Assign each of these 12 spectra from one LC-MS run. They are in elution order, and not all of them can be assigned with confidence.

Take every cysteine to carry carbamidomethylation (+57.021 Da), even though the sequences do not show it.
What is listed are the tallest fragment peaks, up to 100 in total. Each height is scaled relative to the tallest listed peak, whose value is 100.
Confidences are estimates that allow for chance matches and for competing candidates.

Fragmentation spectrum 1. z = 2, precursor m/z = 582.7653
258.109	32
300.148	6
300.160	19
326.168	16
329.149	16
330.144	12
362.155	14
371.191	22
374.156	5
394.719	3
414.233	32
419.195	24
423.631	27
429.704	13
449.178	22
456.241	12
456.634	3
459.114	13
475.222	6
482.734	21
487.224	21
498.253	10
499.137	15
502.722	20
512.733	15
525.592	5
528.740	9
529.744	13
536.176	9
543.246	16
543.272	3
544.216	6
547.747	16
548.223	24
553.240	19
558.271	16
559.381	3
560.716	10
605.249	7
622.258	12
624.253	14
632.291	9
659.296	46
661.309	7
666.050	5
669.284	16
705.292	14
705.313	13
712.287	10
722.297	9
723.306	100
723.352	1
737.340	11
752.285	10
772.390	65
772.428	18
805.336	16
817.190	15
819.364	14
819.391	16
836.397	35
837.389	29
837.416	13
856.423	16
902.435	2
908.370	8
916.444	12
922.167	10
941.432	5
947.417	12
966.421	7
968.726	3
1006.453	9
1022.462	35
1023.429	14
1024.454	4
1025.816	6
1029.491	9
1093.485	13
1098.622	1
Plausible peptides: {"AAGELTM(+15.99)DGQR": "secure"}
Share of listed intensity explained: 36%
Bonds covered: 7 of 10
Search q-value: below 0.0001
Explained peaks: 723.306: y6+, 772.390: y7-CH4SO+, 1022.462: y9+, 836.397: y7+, 258.109: internal AGE, 371.191: internal AGEL, 502.722: y9-H2O++, 329.149: b4+, 805.336: b8+, 362.155: y6++, 819.364: y7-NH3+, 705.292: y6-H2O+, 1093.485: y10+, 622.258: y5+, 947.417: y8-H2O+, 1029.491: y10-CH4SO+, 475.222: y4+, 543.272: b6+

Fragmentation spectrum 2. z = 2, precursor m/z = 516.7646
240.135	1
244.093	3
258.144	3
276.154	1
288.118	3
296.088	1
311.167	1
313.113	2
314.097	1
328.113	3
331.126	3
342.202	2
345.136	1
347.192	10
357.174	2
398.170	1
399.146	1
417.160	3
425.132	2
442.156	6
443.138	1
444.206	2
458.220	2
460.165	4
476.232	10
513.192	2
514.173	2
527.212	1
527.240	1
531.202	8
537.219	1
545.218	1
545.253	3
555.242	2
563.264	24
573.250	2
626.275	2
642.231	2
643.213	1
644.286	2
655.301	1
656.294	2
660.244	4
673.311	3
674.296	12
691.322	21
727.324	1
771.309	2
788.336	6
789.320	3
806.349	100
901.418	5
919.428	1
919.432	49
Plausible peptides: {"ILDQSEAEK": "secure"}
Share of listed intensity explained: 82%
Bonds covered: 7 of 8
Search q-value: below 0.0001
Explained peaks: 806.349: y7+, 919.432: y8+, 563.264: y5+, 691.322: y6+, 674.296: y6-NH3+, 476.232: y4+, 347.192: y3+, 788.336: y7-H2O+, 901.418: y8-H2O+, 460.165: internal DQSE, 288.118: internal SEA, 244.093: internal DQ, 417.160: internal SEAE, 545.253: y5-H2O+, 331.126: internal DQS, 258.144: y2-H2O+, 673.311: y6-H2O+, 789.320: y7-NH3+, 342.202: b3+, 313.113: internal DQS-H2O, 444.206: internal LDQS, 458.220: y4-H2O+, 357.174: internal LDQ, 276.154: y2+, 345.136: internal QSE

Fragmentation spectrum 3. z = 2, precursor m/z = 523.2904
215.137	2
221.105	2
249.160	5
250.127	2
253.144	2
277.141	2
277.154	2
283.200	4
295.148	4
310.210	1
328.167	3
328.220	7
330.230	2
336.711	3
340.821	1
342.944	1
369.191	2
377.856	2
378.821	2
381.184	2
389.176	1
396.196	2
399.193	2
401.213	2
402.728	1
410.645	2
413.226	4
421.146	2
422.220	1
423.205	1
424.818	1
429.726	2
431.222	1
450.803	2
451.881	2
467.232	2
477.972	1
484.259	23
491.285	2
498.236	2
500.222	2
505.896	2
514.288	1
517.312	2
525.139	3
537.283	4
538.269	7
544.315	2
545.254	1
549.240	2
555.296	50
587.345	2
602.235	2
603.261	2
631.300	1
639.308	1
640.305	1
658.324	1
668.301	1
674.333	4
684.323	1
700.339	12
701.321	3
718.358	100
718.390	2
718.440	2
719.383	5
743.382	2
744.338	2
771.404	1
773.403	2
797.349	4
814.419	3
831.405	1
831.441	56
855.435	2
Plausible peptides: {"TLLYVGSHR": "probable"}
Share of listed intensity explained: 62%
Bonds covered: 3 of 8
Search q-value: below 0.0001
Explained peaks: 718.358: y6+, 831.441: y7+, 555.296: y5+, 538.269: y5-NH3+, 328.220: b3+, 249.160: internal LY-CO, 537.283: y5-H2O+, 295.148: y2-NH3+, 814.419: y7-NH3+, 215.137: b2+, 381.184: internal VGSH, 491.285: b4+, 277.154: internal LY, 310.210: b3-H2O+, 514.288: precursor-H2O++

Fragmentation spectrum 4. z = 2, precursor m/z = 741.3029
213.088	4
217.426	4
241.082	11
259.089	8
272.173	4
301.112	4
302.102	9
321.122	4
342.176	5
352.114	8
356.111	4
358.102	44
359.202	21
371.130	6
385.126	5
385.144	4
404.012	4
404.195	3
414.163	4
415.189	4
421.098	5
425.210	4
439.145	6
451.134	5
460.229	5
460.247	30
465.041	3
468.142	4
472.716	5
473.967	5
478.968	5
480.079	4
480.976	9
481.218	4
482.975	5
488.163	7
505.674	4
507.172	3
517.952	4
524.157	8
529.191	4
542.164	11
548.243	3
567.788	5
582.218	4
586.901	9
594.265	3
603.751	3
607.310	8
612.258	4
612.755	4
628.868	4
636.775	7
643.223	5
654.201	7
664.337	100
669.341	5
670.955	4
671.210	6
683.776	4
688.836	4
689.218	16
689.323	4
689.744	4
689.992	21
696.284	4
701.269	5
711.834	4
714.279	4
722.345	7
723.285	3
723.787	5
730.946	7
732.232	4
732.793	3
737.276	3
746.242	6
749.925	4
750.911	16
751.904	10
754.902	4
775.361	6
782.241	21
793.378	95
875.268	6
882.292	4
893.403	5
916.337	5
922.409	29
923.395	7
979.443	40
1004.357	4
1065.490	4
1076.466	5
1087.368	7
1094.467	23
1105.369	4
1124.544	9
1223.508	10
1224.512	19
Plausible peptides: {"EEEDGEEGFTSPR": "secure"}
Share of listed intensity explained: 50%
Bonds covered: 10 of 12
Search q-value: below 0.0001
Explained peaks: 664.337: y6+, 793.378: y7+, 979.443: y9+, 460.247: y4+, 922.409: y8+, 1094.467: y10+, 359.202: y3+, 689.218: b6+, 241.082: b2-H2O+, 542.164: b5-H2O+, 1223.508: y11+, 607.310: y5+, 259.089: b2+, 875.268: b8+, 775.361: y7-H2O+, 671.210: b6-H2O+, 1076.466: y10-H2O+, 342.176: y3-NH3+, 1105.369: b10-H2O+, 272.173: y2+, 481.218: y9-H2O++, 1004.357: b9-H2O+, 612.755: y11++ iso1, 612.258: y11++, 603.751: y11-NH3++, 732.793: precursor-NH3++

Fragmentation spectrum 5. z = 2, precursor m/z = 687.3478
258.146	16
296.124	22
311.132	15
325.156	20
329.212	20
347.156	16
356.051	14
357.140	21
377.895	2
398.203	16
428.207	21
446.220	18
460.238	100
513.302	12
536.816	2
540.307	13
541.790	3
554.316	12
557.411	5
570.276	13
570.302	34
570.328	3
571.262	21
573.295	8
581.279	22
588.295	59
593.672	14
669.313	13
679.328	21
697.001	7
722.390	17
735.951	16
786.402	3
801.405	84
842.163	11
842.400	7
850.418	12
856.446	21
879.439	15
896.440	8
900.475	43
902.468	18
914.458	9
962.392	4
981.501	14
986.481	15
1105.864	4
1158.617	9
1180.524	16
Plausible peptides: {"SEGTVVNVQPTDK": "probable"}
Share of listed intensity explained: 46%
Bonds covered: 4 of 12
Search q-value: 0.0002
Explained peaks: 460.238: y4+, 801.405: y7+, 588.295: y5+, 900.475: y8+, 570.302: y11-H2O++, 357.140: b4-H2O+, 571.262: y5-NH3+, 258.146: internal GTV, 669.313: b7-H2O+, 914.458: b9+, 896.440: b9-H2O+, 786.402: b8+, 541.790: y10-H2O++

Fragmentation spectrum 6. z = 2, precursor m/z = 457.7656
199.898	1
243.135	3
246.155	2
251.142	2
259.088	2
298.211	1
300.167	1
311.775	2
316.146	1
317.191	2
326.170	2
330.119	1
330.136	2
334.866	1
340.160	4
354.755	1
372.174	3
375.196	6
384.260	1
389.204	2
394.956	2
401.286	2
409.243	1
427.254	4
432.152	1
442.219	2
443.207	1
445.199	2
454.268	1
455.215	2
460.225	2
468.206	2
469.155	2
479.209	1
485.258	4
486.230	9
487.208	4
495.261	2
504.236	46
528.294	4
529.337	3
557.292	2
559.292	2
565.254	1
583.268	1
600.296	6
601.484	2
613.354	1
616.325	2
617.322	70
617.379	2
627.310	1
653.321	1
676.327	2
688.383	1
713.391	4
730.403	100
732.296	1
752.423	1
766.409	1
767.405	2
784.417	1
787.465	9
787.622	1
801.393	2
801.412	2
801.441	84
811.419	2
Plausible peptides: {"IALLEEAR": "secure"}
Share of listed intensity explained: 77%
Bonds covered: 6 of 7
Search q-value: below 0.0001
Explained peaks: 730.403: y6+, 801.441: y7+, 617.322: y5+, 504.236: y4+, 486.230: y4-H2O+, 375.196: y3+, 600.296: y5-NH3+, 487.208: y4-NH3+, 485.258: internal LLEE, 427.254: internal ALLE, 372.174: internal LEE, 246.155: y2+, 298.211: b3+, 784.417: y7-NH3+

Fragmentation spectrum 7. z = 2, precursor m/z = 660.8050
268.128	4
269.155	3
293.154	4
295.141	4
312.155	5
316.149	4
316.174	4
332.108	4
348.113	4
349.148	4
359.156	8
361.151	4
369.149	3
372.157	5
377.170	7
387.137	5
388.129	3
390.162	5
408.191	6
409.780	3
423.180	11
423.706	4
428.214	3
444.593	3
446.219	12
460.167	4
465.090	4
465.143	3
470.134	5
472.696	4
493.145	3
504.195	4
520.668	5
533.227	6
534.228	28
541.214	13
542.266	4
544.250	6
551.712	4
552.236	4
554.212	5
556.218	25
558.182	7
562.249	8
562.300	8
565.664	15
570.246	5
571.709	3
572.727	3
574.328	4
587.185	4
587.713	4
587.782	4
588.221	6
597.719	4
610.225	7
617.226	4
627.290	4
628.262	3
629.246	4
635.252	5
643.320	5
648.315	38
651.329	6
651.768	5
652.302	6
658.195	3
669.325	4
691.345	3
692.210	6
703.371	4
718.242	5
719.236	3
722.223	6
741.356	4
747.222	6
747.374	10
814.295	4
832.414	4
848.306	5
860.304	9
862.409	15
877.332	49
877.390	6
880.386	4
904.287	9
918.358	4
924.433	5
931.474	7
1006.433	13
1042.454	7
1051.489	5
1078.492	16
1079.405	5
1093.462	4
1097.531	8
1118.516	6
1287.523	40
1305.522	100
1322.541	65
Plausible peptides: {"ELSEDVLSADDK": "probable"}
Share of listed intensity explained: 16%
Bonds covered: 5 of 11
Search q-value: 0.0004
Explained peaks: 648.315: y6+, 556.218: b5-H2O+, 1078.492: y10+, 862.409: y8+, 747.374: y7+, 359.156: y3-H2O+, 377.170: y3+, 652.302: precursor-NH3++, 312.155: b3-H2O+, 316.149: y6-NH3++, 587.782: y11-NH3++

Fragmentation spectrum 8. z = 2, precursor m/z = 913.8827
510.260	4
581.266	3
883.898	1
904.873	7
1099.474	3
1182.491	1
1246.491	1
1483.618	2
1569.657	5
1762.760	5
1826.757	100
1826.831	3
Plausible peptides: {"EQSHVM(+15.99)DVMEDSFTR": "probable"}
Share of listed intensity explained: 91%
Bonds covered: 4 of 14
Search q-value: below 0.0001
Explained peaks: 1826.757: precursor+, 904.873: precursor-H2O++, 1569.657: y13+, 510.260: y4+, 581.266: b5+, 1099.474: y9+, 1246.491: y10+

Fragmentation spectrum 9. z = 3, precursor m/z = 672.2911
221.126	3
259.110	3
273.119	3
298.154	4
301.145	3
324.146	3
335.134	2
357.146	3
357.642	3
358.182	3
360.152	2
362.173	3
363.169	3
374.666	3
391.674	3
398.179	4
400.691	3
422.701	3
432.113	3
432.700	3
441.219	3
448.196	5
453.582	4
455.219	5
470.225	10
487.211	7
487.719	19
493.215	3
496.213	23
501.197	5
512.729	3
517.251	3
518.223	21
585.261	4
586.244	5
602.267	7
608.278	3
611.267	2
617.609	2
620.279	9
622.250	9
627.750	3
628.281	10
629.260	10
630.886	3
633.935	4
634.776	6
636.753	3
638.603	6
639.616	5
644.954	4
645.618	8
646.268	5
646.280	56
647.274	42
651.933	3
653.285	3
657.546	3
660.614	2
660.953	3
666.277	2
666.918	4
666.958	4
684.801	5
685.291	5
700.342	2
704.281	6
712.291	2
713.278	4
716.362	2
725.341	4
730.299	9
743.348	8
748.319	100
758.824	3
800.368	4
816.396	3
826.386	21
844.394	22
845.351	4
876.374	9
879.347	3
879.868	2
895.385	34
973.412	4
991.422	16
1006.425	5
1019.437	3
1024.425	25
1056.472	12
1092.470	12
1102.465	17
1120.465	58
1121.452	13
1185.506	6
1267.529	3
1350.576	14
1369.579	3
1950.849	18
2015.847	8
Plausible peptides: {"TPYHFPTM(+15.99)EFTENNDR": "secure"}
Share of listed intensity explained: 65%
Bonds covered: 11 of 15
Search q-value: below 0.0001
Explained peaks: 748.319: y6+, 1120.465: b9+, 647.274: y5+, 895.385: y7+, 1024.425: y8+, 496.213: b8++, 844.394: b7+, 826.386: b7-H2O+, 518.223: y4+, 1102.465: b9-H2O+, 991.422: b8+, 1350.576: b11-H2O+, 1092.470: a9+, 1056.472: b9-CH4SO+, 628.281: b5-H2O+, 629.260: y5-H2O+, 730.299: y6-H2O+, 622.250: internal PTM(+15.99)EF, 743.348: b6+, 487.211: b8-H2O++, 638.603: y15+++, 1006.425: y8-H2O+, 685.291: y11++, 586.244: y9++, 684.801: b11++, 448.196: y7++, 501.197: y4-NH3+, 725.341: b6-H2O+, 398.179: internal PYH, 973.412: b8-H2O+, 653.285: y11-CH4SO++, 816.396: a7+, 422.701: b7++, 273.119: y2-NH3+, 636.753: y10++, 758.824: y12++, 1369.579: y11+, 362.173: b3+, 627.750: y10-H2O++, 1267.529: b10+, 374.666: y6++, 324.146: y5++, 512.729: y8++, 363.169: b6-H2O++, 666.277: precursor-H2O+++

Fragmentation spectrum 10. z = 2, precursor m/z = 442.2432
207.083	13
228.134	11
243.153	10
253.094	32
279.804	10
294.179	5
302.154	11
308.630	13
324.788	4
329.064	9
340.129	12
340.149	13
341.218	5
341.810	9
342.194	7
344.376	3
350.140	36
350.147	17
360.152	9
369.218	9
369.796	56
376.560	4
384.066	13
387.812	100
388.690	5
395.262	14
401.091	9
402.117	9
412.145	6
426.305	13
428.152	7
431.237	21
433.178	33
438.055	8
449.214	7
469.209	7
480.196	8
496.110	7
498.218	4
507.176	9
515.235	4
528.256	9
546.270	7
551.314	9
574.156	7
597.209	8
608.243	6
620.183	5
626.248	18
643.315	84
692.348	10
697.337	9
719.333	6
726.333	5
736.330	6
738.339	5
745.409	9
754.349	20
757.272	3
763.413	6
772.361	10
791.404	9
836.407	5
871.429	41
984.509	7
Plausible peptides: {"NLPQHFK": "probable"}
Share of listed intensity explained: 4%
Bonds covered: 3 of 6
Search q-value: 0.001
Explained peaks: 431.237: y3+, 228.134: b2+, 294.179: y2+

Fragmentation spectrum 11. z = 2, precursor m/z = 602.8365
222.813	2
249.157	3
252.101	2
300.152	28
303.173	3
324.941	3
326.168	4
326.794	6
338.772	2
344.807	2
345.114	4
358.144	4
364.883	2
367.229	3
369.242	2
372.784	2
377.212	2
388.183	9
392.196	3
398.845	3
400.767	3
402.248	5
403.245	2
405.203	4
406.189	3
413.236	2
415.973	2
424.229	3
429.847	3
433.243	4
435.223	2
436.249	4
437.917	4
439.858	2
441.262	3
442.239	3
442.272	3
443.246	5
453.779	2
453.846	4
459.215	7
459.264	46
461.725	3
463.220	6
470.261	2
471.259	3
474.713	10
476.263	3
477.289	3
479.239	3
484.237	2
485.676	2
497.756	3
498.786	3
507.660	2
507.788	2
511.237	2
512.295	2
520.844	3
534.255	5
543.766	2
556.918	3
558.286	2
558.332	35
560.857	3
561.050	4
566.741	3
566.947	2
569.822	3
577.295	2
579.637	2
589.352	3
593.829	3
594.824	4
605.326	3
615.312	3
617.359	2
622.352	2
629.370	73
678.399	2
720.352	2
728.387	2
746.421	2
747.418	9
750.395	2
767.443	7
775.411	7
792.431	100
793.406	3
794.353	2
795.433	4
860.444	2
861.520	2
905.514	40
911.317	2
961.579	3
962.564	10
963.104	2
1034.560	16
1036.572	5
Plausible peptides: {"GIEIYAVGVQR": "secure"}
Share of listed intensity explained: 57%
Bonds covered: 8 of 10
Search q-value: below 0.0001
Explained peaks: 792.431: y7+, 629.370: y6+, 459.264: y4+, 905.514: y8+, 558.332: y5+, 300.152: b3+, 1034.560: y9+, 775.411: y7-NH3+, 402.248: y3+, 593.829: precursor-H2O++, 442.239: y4-NH3+, 303.173: y2+, 413.236: b4+, 728.387: b7-H2O+, 558.286: b5-H2O+

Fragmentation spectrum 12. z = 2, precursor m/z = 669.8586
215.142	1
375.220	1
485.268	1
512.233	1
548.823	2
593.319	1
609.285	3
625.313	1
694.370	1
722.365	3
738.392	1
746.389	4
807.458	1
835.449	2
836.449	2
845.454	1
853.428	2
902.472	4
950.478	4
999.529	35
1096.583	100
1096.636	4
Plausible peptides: {"IEPQRYYELK": "favoured"}
Explained peaks: 1096.583: y8+, 999.529: y7+, 950.478: b7+, 215.142: a2+

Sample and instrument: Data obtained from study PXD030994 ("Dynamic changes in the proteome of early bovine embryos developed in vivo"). Taxon: Bos taurus. Enzyme used for proteolysis: trypsin. The instrument used was timsTOF Pro.